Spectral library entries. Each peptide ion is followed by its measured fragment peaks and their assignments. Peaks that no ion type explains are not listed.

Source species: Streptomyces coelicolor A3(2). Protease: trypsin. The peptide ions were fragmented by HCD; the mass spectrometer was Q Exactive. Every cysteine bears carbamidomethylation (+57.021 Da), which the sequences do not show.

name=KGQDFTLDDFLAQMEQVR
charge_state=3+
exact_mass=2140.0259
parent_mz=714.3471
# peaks
101.07|87 <imm. Q>
120.08|999 <imm. F>
158.09|61 <y1-NH3>
175.12|470 <y1>
229.12|55 <int(LD)>
257.16|55 <y2-NH3>
274.18|75 <y2>
386.69|80 <y6-H2O^2>
389.15|61 <int(QME)>
402.24|274 <y3>
531.29|373 <y4>
662.33|575 <y5>
677.32|81 <b6>
772.37|75 <y6-H2O>
773.36|211 <y6-NH3>
790.38|629 <y6>
844.39|56 <y7-NH3>
861.42|606 <y7>
974.50|156 <y8>
1020.46|486 <b9>
1167.53|245 <b10>
Match probability: 0.99

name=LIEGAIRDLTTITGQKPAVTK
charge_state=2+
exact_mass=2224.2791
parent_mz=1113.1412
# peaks
129.10|294 <y1-H2O>
141.10|120 <int(PA-CO)>
147.11|66 <y1>
169.10|388 <int(PA)>
199.18|138 <a2>
227.17|83 <b2>
230.15|67 <y2-H2O>
248.16|197 <y2>
268.16|248 <int(PAV)>
347.23|104 <y3>
369.21|105 <int(PAVT)>
396.26|134 <int(KPAV)>
497.30|113 <y5-H2O>
515.31|999 <y5>
643.41|132 <y6>
753.46|63 <b7>
868.48|107 <b8>
904.51|74 <b17^2>
929.54|72 <y9>
935.54|98 <y18^2>
981.57|63 <b9>
1082.62|110 <b10>
1104.13|107 <prec-H2O^2>
1104.63|204 <prec-NH3^2>
1183.66|87 <b11>
1268.75|70 <a12>
1296.75|215 <b12>
1397.80|107 <b13>
1582.88|190 <b15>
1710.97|348 <b16>
Match probability: 0.99

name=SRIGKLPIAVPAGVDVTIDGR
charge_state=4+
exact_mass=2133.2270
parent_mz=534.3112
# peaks
112.09|56 <imm. R-NH3>
141.10|230 <int(PA-CO)>
158.09|184 <y1-NH3>
169.10|246 <int(PA)>
175.12|136 <y1>
183.15|280 <int(LP-CO)>
211.14|128 <int(LP)>
215.11|70 <y2-NH3>
226.12|182 <int(PAG)>
227.11|112 <b2-NH3>
232.14|999 <y2>
244.14|54 <b2>
282.18|143 <int(PIA)>
325.18|55 <int(VPAG)>
330.13|77 <y3-NH3>
347.16|273 <y3>
440.21|246 <int(PAGVD)>
460.25|234 <y4>
518.33|88 <b10^2>
542.34|70 <b5>
561.29|540 <y5>
627.43|75 <a6>
655.42|83 <b6>
660.36|133 <y6>
775.39|144 <y7>
908.60|62 <a9>
936.59|69 <b9>
1007.66|234 <a10>
1035.66|175 <b10>
Match probability: 0.99

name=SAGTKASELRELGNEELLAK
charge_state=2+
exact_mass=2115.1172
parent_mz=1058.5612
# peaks
129.10|999 <y1-H2O>
130.09|217 <y1-NH3>
131.08|256 <a2>
147.11|353 <y1>
159.08|289 <b2>
200.14|98 <y2-H2O>
216.10|108 <b3>
218.15|521 <y2>
299.13|118 <b4-H2O>
317.14|183 <b4>
331.23|423 <y3>
444.31|289 <y4>
498.27|176 <b6-H2O>
516.27|195 <b6>
573.36|129 <y5>
772.39|207 <b15^2>
836.90|634 <b16^2>
873.46|122 <y8>
893.45|527 <b17^2>
941.47|149 <b18-NH3^2>
949.99|310 <b18^2>
985.50|322 <b19^2>
1001.53|101 <b10>
1049.55|204 <prec-H2O^2>
1050.05|343 <prec-NH3^2>
1243.66|181 <b12>
1384.76|97 <y12>
1543.76|107 <b15>
Match probability: 0.99

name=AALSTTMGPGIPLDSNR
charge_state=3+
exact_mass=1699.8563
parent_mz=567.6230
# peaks
112.09|32 <imm. R-NH3>
115.09|125 <a2>
127.09|81 <int(GP-CO)>
143.08|98 <b2>
155.08|154 <int(GP)>
158.09|64 <y1-NH3>
175.12|174 <y1>
183.15|332 <int(IP-CO)>
201.12|43 <int(LS)>
211.14|120 <int(IP)>
212.10|109 <int(GPG)>
256.16|46 <b3>
268.16|29 <int(PGI)>
325.18|29 <b4-H2O>
326.17|71 <int(PLD)>
351.18|250 <y6^2>
359.16|55 <y3-NH3>
376.19|525 <y3>
474.19|54 <y4-NH3>
491.22|419 <y4>
604.30|364 <y5>
683.34|34 <y6-H2O>
684.33|76 <y6-NH3>
701.35|999 <y6>
968.51|33 <y9>
1025.53|42 <y10>
Match probability: 0.99

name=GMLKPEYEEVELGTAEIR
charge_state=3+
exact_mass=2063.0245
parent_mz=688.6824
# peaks
102.05|222 <imm. E>
136.07|151 <imm. Y>
141.06|84 <int(GT-H2O)>
158.09|108 <y1-NH3>
159.08|73 <int(GT)>
161.07|107 <a2>
173.09|68 <int(TA)>
175.12|324 <y1>
189.07|81 <b2>
199.11|78 <int(PE-CO)>
201.12|86 <int(EV-CO)>
227.10|190 <int(PE)>
229.12|65 <int(EV)>
242.18|86 <int(LK)>
271.17|107 <y2-NH3>
288.20|408 <y2>
390.16|103 <int(PEY)>
417.24|78 <y3>
488.28|133 <y4>
519.20|106 <int(PEYE)>
589.32|163 <y5>
628.34|142 <y6-H2O>
646.35|999 <y6>
648.24|149 <int(PEYEE)>
656.34|72 <b6>
759.43|363 <y7>
819.40|73 <b7>
870.46|134 <y8-H2O>
888.47|289 <y8>
948.44|119 <b8>
987.53|65 <y9>
1077.48|256 <b9>
Match probability: 0.90